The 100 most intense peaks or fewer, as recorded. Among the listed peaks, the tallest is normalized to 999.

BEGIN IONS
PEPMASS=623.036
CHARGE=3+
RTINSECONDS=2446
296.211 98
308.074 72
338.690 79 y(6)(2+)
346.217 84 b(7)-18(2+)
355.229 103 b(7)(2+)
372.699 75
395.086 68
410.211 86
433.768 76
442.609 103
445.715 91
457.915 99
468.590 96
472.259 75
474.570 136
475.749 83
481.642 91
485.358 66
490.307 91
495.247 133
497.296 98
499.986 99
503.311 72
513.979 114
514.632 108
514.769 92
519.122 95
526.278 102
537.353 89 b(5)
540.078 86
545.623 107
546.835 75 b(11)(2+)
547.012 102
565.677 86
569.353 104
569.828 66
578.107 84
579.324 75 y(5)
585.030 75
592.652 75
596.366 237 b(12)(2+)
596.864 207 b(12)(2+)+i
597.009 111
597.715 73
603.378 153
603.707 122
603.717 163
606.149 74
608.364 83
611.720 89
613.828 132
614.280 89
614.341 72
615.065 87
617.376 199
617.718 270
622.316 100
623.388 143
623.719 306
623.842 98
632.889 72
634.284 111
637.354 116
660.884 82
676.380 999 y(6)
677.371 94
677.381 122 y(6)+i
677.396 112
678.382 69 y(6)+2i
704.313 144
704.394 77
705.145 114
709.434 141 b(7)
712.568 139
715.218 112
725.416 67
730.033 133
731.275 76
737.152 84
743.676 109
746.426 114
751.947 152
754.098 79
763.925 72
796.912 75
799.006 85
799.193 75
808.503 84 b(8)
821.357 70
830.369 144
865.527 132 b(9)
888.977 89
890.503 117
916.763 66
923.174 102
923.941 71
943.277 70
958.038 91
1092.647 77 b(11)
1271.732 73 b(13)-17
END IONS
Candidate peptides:
1. ARPLVATVGLNVPASVRF | 90%
Elemental formula: C85H143N25O22; Theoretical neutral mass: 1866.0840 Da; Share of listed intensity explained: 24%; Organism: Mus musculus; Order not fixed by the main ion series: A1-V5, A6-T7, L10-N11, A14-F18

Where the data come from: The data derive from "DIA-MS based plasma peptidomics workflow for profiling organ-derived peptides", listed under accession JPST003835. The sample under study is from Mus musculus. Recorded for this sample: material: liver; extract: endogenous peptide extract. Digestion protocol: none (no protease). MS used: timsTOF HT.